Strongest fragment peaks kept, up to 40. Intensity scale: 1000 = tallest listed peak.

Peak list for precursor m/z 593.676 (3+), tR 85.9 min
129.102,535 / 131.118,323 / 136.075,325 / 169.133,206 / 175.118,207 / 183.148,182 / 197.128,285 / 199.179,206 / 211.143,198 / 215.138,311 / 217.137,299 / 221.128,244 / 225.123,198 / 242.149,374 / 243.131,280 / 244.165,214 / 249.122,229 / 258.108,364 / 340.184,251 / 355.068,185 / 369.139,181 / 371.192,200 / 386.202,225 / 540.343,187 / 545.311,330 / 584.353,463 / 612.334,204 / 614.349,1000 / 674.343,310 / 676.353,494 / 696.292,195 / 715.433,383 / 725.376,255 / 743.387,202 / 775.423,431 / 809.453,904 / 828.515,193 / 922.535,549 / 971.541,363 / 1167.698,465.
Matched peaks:
* 244.165 = y2 +PK
* 715.433 = y6
* 828.515 = y7 +L
* 1167.698 = y10 +PEL
* 584.353 = y10++
* 242.149 = b2 +LQ
* 371.192 = b3 +E
* 612.334 = b5 +QL
* 129.102 = y1-H2O
* 225.123 = b2-NH3
* 340.184 = int. LPE
Proposed sequence: LQEQLPELLETIKPK, high, 90%
Modifications: none
Formula: C81H139N19O25
Calculated monoisotopic mass: 1778.0190 Da
Share of listed intensity explained: 27%
Bond coverage: 6 of 14
Taxon: Bos taurus
Observed mass: 1778.006 Da

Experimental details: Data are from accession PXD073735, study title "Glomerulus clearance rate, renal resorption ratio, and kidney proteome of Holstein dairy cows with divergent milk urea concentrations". Sample origin: Bos taurus. Sample conditions: strain: German Holstein; material: kidney cortex and medulla; medium: total mixed ration, 15% crude protein. Proteolysis was carried out with trypsin. The mass spectrometer used for acquisition was Q Exactive HF.